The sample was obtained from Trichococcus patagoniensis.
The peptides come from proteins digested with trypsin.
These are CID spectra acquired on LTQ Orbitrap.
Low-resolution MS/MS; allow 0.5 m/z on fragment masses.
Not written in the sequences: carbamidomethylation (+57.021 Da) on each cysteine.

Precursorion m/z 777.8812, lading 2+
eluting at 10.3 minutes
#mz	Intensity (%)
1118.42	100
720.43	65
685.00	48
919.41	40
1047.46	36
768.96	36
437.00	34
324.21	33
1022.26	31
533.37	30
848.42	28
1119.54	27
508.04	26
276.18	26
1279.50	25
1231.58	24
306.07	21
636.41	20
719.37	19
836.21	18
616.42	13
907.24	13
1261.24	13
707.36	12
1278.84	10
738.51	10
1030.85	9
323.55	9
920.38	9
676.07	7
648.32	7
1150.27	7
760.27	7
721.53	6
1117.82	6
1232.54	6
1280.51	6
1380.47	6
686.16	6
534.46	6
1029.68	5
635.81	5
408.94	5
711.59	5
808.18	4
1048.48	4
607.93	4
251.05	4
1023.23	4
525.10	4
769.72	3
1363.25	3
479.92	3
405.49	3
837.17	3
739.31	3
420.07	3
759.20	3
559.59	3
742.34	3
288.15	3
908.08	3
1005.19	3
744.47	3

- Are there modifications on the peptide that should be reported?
  No modifications to list.

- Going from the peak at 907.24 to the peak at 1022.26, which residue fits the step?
  The residue matching the gap of 115.02 is aspartate (D), residue mass 115.03.

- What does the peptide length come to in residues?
  Peptide length = 14 residues.

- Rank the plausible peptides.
  DAHIAQAEADKETR
Probability: 0.99

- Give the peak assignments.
  1118.42 → y10
720.43 → y13++
685.00 → y12++
919.41 → y8
1047.46 → y9
768.96 → parent-H2O++
437.00 → b4
324.21 → b3
1022.26 → b10
533.37 → y4
848.42 → y7
1119.54 → y10 isotope
508.04 → b5
276.18 → y2
1279.50 → b12
1231.58 → y11
306.07 → b3-H2O
636.41 → b6
719.37 → y6
836.21 → b8
616.42 → y11++
907.24 → b9
707.36 → b7
920.38 → y8 isotope
648.32 → y5
1232.54 → y11 isotope
1280.51 → b12 isotope
1380.47 → b13
534.46 → y4 isotope
1048.48 → y9 isotope
1023.23 → b10 isotope
837.17 → b8 isotope
908.08 → b9 isotope